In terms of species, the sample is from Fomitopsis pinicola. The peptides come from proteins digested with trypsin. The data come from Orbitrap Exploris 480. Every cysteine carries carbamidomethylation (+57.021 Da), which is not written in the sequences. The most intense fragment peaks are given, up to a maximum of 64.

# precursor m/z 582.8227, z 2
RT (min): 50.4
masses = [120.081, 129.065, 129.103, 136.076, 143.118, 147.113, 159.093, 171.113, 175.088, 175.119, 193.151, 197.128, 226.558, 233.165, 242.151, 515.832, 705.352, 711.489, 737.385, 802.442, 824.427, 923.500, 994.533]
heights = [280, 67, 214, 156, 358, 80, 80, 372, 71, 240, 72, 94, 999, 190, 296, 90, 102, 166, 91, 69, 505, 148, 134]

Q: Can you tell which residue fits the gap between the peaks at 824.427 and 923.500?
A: Peak-to-peak difference 99.073; matches valine (V), residue mass 99.068.

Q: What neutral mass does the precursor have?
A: (m/z − 1.00728) × 2 = 1163.631 Da.

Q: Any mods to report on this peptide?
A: No, there is none to report.

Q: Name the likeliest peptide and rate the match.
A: GLAVSSSQFIR
Match probability: 0.99

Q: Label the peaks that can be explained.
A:
| m/z | ion |
|---|---|
| 824.427 | y7 |
| 171.113 | b2 |
| 143.118 | a2 |
| 242.151 | b3 |
| 120.081 | imm(F) |
| 175.119 | y1 |
| 923.500 | y8 |
| 994.533 | y9 |

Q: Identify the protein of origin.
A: ubiquitinyl hydrolase 1 (FOMPIDRAFT_150110, S8EGF1, Fomitopsis schrenkii), residues 128 to 138.

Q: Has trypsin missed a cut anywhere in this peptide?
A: Zero missed sites.

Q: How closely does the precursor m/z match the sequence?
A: The calculated m/z equals 582.8222; accordingly, the error equals +0.8 ppm.